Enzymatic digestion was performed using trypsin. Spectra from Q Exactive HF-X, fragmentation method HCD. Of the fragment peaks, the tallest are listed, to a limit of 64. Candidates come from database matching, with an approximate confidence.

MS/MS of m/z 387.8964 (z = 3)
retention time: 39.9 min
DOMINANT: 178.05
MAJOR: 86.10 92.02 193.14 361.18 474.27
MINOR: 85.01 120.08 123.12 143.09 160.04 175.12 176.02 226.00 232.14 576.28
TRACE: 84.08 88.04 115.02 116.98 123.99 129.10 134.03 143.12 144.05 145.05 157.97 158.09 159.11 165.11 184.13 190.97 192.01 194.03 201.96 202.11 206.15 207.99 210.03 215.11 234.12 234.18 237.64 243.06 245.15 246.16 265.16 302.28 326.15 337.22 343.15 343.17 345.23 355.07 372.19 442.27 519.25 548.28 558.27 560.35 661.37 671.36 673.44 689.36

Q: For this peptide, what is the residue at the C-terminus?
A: Residue: arginine (R).

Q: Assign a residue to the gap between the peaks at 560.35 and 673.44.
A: Gap of 113.09 observed, consistent with residue mass 113.08 for leucine or isoleucine (L/I).

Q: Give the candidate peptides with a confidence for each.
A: NFQVLSKVAR, fairly confident, 95%

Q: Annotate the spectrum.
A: immonium L/I = 86.10; immonium F = 120.08; y1 = 175.12; b6 = 689.36; immonium K-NH3 = 84.08; y8-NH3++ = 442.27; a6 = 661.37; y5 = 560.35; y1-NH3 = 158.09; y2 = 246.16; y6++ = 337.22; y6 = 673.44; a2 = 234.12; b6-H2O = 671.36

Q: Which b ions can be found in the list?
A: b6.